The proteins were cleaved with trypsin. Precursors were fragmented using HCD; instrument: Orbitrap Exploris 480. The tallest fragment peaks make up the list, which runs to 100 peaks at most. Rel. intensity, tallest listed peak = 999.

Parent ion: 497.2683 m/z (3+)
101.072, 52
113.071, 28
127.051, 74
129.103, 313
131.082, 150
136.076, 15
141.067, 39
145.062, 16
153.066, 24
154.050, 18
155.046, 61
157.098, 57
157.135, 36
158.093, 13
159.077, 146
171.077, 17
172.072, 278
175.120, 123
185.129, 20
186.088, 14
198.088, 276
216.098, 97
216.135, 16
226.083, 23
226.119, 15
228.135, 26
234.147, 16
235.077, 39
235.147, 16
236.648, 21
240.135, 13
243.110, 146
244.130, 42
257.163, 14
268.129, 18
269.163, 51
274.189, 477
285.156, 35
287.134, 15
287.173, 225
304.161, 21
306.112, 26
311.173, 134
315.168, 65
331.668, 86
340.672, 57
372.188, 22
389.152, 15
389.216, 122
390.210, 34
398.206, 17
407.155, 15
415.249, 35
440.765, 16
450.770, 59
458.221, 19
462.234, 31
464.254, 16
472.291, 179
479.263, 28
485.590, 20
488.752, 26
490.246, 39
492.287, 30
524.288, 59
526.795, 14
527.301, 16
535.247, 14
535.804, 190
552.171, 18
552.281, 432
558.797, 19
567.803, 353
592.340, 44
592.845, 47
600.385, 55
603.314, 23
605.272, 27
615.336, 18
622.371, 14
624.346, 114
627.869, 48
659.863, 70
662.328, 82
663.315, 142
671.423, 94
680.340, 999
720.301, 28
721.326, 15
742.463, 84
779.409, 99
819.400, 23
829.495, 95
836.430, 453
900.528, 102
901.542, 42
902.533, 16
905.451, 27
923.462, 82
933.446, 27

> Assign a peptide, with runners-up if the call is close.
1) GNALSM(ox)ASAAKPISR: 0.99

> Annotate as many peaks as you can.
155.05 [b2-NH3], 158.09 [y1-NH3], 172.07 [b2], 175.12 [y1], 226.08 [b3-NH3], 228.14 [y4-NH3²⁺], 236.65 [y4²⁺], 243.11 [b3], 306.11 [int SM(ox)A], 415.25 [y8²⁺], 450.77 [y9²⁺], 472.29 [y4], 492.29 [y10-CH4SO²⁺], 524.29 [y10²⁺], 535.80 [y11-CH4SO²⁺], 558.80 [y11-H2O²⁺], 567.80 [y11²⁺], 600.39 [y5], 615.34 [y12-H2O²⁺], 624.35 [y12²⁺], 627.87 [y13-CH4SO²⁺], 659.86 [y13²⁺], 671.42 [y6], 742.46 [y7], 829.50 [y8], 900.53 [y9]
Likely co-fragmented peptide: ASGVQYDVR, charge 2, m/z 497.75; its peaks: 159.08 [b2], 216.10 [b3], 274.19 [y2], 315.17 [b4], 389.22 [y3], 552.28 [y4], 680.34 [y5], 779.41 [y6], 836.43 [y7], 923.46 [y8]